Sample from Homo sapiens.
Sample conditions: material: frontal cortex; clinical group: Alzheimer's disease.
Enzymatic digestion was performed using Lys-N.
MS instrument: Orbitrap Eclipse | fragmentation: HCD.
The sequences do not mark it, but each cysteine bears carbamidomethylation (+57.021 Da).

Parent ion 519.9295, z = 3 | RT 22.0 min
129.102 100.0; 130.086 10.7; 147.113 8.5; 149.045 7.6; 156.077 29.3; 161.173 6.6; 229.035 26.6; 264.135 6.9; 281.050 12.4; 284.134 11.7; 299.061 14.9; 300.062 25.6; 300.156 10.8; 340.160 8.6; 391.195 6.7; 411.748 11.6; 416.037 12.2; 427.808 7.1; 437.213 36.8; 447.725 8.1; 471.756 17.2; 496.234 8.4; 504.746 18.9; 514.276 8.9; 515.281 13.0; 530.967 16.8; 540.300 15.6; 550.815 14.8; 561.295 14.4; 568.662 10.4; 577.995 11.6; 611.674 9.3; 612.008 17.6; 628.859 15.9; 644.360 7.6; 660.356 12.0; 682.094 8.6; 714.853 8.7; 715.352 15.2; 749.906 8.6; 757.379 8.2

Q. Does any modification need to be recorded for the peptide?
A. Nope.

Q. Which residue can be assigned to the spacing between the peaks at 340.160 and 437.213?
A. The match is proline (P): gap 97.053, residue mass 97.053.

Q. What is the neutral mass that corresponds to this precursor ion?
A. 1556.767 Da [(m/z − 1.00728) × 3].

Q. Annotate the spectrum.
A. 156.077 [y1], 340.160 [y3], 437.213 [y4], 715.352 [y13^2], 757.379 [b7], 447.725 [b8^2], 504.746 [b9^2], 561.295 [b10^2], 496.234 [b9-NH3^2]

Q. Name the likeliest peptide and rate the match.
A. KGNIETNHNLPPSH
Confidence in the match: firm, 99%

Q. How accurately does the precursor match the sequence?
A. Theoretical m/z = 519.9305, thus error = -1.8 ppm.

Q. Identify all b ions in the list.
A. b7, b8, b9 and b10.